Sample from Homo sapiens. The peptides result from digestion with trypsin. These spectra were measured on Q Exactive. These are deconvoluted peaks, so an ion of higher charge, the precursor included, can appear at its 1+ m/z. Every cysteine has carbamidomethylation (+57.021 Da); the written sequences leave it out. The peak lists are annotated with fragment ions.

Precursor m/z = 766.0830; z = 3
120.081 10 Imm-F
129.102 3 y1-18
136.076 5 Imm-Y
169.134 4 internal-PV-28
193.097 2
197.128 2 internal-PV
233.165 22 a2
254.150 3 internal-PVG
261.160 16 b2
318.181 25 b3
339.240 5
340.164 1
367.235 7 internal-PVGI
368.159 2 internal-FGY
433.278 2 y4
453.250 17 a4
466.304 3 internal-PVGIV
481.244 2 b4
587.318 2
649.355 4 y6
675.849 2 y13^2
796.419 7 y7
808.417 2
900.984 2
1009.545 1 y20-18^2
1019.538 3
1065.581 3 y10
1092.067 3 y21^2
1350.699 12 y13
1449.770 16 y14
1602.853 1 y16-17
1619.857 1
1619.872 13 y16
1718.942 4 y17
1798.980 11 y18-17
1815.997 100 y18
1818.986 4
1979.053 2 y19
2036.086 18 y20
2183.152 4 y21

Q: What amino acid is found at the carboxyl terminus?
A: Lysine, symbol K.

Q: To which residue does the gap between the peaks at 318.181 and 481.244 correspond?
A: Spacing 163.063 -> tyrosine (Y), residue mass 163.063.

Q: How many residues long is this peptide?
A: 22 residues long.

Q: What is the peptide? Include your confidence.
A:
1. IFGYPVGIVGNNGVLFSESAKK - very strong, 99%

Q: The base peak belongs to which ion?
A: It is y18 at m/z 1815.997: the last 18 residues (PVGIVGNNGVLFSESAKK), charge 1+.

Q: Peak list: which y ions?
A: y4, y6, y7, y10, y13, y14, y16, y17, y18, y19, y20 and y21.